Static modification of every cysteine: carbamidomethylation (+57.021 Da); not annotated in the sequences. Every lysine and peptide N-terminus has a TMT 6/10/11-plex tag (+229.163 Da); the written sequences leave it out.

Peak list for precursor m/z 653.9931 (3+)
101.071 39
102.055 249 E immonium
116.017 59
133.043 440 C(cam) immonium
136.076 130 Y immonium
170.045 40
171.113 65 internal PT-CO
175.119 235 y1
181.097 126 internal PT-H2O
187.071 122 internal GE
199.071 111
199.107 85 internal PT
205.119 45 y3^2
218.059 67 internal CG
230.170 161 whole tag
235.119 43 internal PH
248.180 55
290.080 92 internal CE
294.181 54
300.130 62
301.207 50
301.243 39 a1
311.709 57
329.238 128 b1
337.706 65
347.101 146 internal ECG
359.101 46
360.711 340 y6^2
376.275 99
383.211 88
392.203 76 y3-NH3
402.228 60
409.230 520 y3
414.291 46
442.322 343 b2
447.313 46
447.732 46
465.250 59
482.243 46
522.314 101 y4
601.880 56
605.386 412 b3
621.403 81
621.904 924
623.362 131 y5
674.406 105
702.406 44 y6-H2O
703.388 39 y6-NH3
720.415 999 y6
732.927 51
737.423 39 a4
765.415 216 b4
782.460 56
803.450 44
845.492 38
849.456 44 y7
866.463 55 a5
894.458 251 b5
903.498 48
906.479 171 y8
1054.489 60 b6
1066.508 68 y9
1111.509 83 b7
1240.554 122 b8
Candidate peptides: {"VIYCECGEPTLPHR": "secure, 99%"}
PTMs: only the fixed ones
Monoisotopic mass: 1958.9545 Da
Precursor error: +1.5 ppm
Organism: Oceanidesulfovibrio marinus
Termini: one end was not made by the enzyme

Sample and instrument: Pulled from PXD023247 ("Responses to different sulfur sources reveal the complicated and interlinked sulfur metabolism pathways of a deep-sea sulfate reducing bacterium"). Species of origin: Oceanidesulfovibrio marinus. The sample: run type: fraction series; strain: CS1; material: cells. Digestion enzyme: trypsin. Measured on Q Exactive Plus (HCD).